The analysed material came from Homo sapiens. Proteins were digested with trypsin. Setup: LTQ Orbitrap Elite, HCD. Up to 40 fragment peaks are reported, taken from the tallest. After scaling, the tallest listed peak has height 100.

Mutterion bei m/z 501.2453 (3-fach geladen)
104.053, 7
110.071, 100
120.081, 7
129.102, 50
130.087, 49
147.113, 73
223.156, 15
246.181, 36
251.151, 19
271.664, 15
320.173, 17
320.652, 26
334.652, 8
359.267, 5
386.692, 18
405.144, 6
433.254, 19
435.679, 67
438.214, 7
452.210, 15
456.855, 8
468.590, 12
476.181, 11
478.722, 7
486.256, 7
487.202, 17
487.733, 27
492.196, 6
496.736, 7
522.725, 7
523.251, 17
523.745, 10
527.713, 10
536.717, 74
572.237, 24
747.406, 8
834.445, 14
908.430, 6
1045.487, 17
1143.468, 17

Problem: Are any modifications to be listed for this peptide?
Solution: Yes, as follows: phosphorylation on S3.

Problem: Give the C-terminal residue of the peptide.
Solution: K = lysine.

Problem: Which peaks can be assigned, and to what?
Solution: y1 at 147.113, y2 at 246.181, y3 at 359.267, y7 at 747.406, y8 at 834.445, y9^2 at 486.256, b2 at 251.151, b5^2 at 334.652, b7^2 at 435.679, b9^2 at 536.717, b10 at 1143.468, b10^2 at 572.237, y1-H2O at 129.102, y1-NH3 at 130.087, b3-H3PO4 at 320.173, b4-H3PO4 at 433.254, b7-H3PO4^2 at 386.692, b8-H3PO4^2 at 452.210, b8-H2O^2 at 492.196, b9-H3PO4^2 at 487.733, b9-H2O^2 at 527.713, b10-H3PO4 at 1045.487, b10-H3PO4^2 at 523.251, a2 at 223.156, precursor-H3PO4^3 at 468.590, internal SDMA at 405.144, Imm-M at 104.053, Imm-H at 110.071

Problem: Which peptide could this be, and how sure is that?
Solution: HLS(+79.97)IHSDMAAIVK [0.99]

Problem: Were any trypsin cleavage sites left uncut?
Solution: None present.

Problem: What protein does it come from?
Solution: Segment polarity protein dishevelled homolog DVL-3 (DVL3, Q92997), residues 405 to 417.

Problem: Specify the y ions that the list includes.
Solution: y1, y2, y3, y7, y8 and y9.

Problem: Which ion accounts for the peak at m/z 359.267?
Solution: m/z 359.267: y3, the last 3 residues (IVK), charge 1+.